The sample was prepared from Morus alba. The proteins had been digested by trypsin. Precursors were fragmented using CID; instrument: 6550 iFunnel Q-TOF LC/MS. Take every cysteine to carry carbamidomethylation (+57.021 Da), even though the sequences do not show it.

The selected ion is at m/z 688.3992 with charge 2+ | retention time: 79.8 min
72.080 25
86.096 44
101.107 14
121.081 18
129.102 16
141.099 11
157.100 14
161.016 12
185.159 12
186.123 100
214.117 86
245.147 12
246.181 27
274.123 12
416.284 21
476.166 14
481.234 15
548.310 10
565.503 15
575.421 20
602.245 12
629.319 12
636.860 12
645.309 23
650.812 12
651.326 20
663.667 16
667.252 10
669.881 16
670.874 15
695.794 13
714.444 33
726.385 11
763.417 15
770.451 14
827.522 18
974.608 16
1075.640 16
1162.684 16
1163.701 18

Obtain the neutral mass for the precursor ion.
First m/z − 1.00728, then × 2: 1374.784 Da.

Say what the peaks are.
y2+ (246.181), y4+ (416.284), y7+ (714.444), y8+ (827.522), y9+ (974.608), y10+ (1075.640), y11+ (1162.684), b2+ (214.117), y1-H2O+ (129.102), b6-NH3+ (645.309), a2+ (186.123), imm(V) (72.080), imm(L/I) (86.096), imm(K) (101.107)

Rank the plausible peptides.
NVSTFLVQAGIVK (99%)

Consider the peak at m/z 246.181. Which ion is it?
That peak, m/z 246.181, is y2+: the last 2 residues (VK), charge 1+.

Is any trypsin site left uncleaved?
No site was missed.